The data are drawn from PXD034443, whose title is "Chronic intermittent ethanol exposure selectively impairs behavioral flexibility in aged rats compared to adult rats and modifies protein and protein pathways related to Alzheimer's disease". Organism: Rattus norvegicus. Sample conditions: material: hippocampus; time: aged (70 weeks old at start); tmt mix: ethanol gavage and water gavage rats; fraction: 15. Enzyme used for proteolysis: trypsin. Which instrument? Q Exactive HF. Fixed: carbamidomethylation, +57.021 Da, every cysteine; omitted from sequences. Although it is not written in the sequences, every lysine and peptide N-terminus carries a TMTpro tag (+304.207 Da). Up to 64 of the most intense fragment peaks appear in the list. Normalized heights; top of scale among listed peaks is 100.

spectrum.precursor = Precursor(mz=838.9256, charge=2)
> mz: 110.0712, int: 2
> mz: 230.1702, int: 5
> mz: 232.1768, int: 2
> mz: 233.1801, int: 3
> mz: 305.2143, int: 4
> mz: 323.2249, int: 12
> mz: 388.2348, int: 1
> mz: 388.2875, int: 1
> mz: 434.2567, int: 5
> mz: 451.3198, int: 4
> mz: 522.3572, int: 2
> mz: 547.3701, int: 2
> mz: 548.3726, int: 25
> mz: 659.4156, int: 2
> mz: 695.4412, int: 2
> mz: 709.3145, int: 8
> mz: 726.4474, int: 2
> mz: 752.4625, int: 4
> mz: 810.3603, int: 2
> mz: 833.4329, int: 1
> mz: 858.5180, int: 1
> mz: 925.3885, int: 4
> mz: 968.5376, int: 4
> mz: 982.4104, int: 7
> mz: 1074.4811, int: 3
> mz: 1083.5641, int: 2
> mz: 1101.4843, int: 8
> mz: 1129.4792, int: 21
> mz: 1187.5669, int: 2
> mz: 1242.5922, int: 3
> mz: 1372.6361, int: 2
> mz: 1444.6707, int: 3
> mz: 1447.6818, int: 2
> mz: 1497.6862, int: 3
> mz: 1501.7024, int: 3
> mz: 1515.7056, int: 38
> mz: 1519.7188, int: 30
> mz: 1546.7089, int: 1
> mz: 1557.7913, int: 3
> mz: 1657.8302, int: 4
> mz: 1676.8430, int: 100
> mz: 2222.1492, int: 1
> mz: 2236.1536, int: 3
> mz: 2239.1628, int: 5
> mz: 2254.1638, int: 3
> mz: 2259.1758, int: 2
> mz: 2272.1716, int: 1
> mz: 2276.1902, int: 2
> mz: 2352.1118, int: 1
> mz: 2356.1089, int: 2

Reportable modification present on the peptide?
Modifications to report: none.

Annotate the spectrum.
451.3198 = y1 +K, 548.3726 = y2 +P, 695.4412 = y3 +F, 752.4625 = y4 +G, 968.5376 = y6 +ES, 1083.5641 = y7 +D, 434.2567 = b1 +E, 709.3145 = b3 +CD, 925.3885 = b5 +ES, 982.4104 = b6 +G, 1129.4792 = b7 +F, 1101.4843 = a7, 1676.8430 = prec, 305.2143 = tag ion

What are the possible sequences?
ECDESGFPK [near certain, 99%]

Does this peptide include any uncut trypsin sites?
Missed cleavages: none.

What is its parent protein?
VPS35 endosomal protein-sorting factor-like (Vps35l, Q5XI83), residues 453 to 461; the same sequence is also encoded elsewhere (other genes: 1).